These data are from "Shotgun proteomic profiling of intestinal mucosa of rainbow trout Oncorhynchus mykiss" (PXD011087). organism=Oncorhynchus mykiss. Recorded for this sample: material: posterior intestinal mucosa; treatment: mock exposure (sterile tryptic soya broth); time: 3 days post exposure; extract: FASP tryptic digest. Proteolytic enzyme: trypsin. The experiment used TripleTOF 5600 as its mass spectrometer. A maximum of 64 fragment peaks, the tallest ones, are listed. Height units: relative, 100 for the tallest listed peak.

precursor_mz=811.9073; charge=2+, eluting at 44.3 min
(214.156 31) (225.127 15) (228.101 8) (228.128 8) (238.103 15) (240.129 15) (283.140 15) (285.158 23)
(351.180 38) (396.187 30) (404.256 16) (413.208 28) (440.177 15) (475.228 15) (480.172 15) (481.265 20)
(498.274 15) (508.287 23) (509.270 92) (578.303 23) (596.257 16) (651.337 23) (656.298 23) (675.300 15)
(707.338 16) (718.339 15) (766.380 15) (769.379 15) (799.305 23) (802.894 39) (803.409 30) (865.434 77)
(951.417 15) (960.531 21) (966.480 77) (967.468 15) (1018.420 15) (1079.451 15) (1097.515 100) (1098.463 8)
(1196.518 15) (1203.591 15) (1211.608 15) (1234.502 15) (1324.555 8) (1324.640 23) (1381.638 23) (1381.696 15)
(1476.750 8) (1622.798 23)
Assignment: QLGNIMTGTESSSAVK
Est. probability: 0.99
Elemental formula: C66H115N19O26S
Theoretical neutral mass: 1621.7981 Da
Precursor mass error: +1.2 ppm
Explained intensity: 56%
Bond coverage: 8 of 15
Protein match: Si:ch211-105c13.3 (LOC110536103, A0A8K9WXW0)
Species: Oncorhynchus mykiss
Neutral mass: 1621.800 Da
Stretches of unproven order: Q1-L2, G8-E10, S13-K16
Annotation: 404.26 y4+, 578.30 y6+ +SS, 865.43 y9+ +GTE, 966.48 y10+ +T, 1097.52 y11+ +M, 1324.64 y13+ +NI, 1381.64 y14+ +G, 413.21 b4+, 475.23 y10-NH3++, 1476.75 y15-H2O+, 225.13 b2-NH3+, 396.19 b4-NH3+, 508.29 b5-H2O+, 509.27 b5-NH3+, 214.16 a2+, 802.89 p-H2O++, 1622.80 p+, 285.16 internal LGN